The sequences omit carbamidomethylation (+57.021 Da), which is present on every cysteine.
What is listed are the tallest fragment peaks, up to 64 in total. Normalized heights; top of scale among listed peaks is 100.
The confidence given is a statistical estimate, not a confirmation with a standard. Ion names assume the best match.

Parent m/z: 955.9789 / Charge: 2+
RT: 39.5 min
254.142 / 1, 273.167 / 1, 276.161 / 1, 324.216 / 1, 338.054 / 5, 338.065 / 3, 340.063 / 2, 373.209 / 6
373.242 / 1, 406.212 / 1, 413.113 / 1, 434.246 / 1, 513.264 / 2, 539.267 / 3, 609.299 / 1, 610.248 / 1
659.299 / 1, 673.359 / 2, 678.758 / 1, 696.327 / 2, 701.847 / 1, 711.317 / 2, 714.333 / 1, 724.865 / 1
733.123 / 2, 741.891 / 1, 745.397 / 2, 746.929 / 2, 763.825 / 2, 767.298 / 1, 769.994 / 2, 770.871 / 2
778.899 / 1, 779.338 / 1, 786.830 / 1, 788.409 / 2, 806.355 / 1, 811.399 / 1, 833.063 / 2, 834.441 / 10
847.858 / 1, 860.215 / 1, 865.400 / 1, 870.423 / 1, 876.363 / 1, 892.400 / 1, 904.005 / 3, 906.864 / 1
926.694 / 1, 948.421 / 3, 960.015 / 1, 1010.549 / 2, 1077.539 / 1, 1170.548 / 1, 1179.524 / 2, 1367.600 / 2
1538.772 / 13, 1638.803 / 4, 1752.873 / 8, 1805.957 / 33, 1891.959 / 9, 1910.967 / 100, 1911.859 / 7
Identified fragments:
* 276.161 = y2 +EK
* 609.299 = y5 +AFD
* 834.441 = y7 +PK
* 1538.772 = y13
* 1752.873 = y15 +LT
* 373.209 = b4
* 714.333 = b7 +PDE
* 811.399 = y14-H2O(2+)
* 696.327 = b7-H2O
Rank 1: SALTPDETYVPKAFDEK, 0.60
Observed mass: 1909.943 Da

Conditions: Sample organism: Arabidopsis thaliana. The sample was digested using trypsin. Note that the data were acquired on timsTOF Pro with CID fragmentation.